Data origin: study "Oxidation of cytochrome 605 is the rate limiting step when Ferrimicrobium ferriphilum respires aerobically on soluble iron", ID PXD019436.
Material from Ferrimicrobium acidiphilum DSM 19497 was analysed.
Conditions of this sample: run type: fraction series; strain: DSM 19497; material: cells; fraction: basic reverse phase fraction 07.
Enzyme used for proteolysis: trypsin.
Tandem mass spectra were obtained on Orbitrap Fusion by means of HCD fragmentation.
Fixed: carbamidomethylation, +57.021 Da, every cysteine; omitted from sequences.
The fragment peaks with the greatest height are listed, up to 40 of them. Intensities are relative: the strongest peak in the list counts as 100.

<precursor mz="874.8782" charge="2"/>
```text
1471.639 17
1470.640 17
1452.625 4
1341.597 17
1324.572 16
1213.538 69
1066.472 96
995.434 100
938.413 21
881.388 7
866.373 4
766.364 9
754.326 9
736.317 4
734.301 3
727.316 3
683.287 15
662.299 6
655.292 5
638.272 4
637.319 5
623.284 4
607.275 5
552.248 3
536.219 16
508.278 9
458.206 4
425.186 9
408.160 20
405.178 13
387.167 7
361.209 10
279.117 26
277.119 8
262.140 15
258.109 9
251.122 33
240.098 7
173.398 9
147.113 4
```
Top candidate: MFEQFAGGDEEFVDK
Confidence in the match: confident
Modified residues: none | Chemical formula: C78H109N17O27S | Precursor error: +1.1 ppm | Matched intensity: 95% | Order taken from the database: M1-F2
Fragment annotation:
```text
1471.639 17 = y13 iso1
1470.640 17 = y13
1452.625 4 = y13-H2O
1341.597 17 = y12
1324.572 16 = y12-NH3
1213.538 69 = y11
1066.472 96 = y10
995.434 100 = y9
938.413 21 = y8
881.388 7 = y7
866.373 4 = precursor-NH3++
766.364 9 = y6
754.326 9 = b6
736.317 4 = b6-H2O
734.301 3 = unassigned
727.316 3 = y13-NH3++
683.287 15 = b5
662.299 6 = y12-H2O++
655.292 5 = a5
638.272 4 = unassigned
637.319 5 = y5
623.284 4 = unassigned
607.275 5 = y11++
552.248 3 = int(FEQF)
536.219 16 = b4
508.278 9 = y4
458.206 4 = unassigned
425.186 9 = unassigned
408.160 20 = b3
405.178 13 = int(FEQ)
387.167 7 = int(FEQ-H2O)
361.209 10 = y3
279.117 26 = b2
277.119 8 = int(FE)
262.140 15 = y2
258.109 9 = int(EQ)
251.122 33 = a2
240.098 7 = int(EQ-H2O)
173.398 9 = unassigned
147.113 4 = y1
```